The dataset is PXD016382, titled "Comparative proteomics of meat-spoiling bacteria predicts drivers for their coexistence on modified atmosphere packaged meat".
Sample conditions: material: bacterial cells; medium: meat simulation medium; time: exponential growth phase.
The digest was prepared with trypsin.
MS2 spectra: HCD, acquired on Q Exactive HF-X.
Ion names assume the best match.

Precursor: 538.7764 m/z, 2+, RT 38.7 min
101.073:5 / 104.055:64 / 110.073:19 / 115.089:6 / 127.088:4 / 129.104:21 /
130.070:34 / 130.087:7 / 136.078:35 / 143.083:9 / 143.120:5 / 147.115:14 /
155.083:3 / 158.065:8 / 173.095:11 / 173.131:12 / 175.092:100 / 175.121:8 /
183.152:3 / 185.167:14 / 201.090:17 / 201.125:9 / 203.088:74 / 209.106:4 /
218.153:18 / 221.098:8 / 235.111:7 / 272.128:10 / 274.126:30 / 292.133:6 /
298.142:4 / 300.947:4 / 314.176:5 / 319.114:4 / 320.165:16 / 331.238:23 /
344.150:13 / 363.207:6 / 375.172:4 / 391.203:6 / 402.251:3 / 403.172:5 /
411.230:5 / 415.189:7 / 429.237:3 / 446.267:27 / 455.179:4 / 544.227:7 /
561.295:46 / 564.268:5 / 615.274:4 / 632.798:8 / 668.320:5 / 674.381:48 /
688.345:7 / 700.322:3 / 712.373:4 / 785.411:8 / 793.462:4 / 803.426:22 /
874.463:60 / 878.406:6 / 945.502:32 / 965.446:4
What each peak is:
mz,ion
147.115,y(1)+ +K
218.153,y(2)+ +A
331.238,y(3)+ +I
446.267,y(4)+ +D
561.295,y(5)+ +N[Deamidated]
674.381,y(6)+ +L
803.426,y(7)+ +E
874.463,y(8)+ +A
945.502,y(9)+ +A
203.088,b(2)+ +MA
274.126,b(3)+ +A
403.172,b(4)+ +E
129.104,y(1)-H2O+
130.087,y(1)-NH3+
201.125,y(2)-NH3+
429.237,y(4)-NH3+
785.411,y(7)-H2O+
175.092,a(2)+
375.172,a(4)+
115.089,internal AA-CO
143.083,internal AA
173.095,internal AE-CO
201.090,internal AE
272.128,internal AAE
314.176,internal AEL
344.150,internal LN[Deamidated]D
415.189,internal N[Deamidated]DIA
104.055,Imm-M
Hits:
- MAAELN[Deamidated]DIAK (0.99)
Mods: deamidation on N6 | Calculated monoisotopic mass: 1075.5220 Da | Matched intensity: 71% | Cleavages seen: 9 of 9 | Order not fixed by the main ion series: none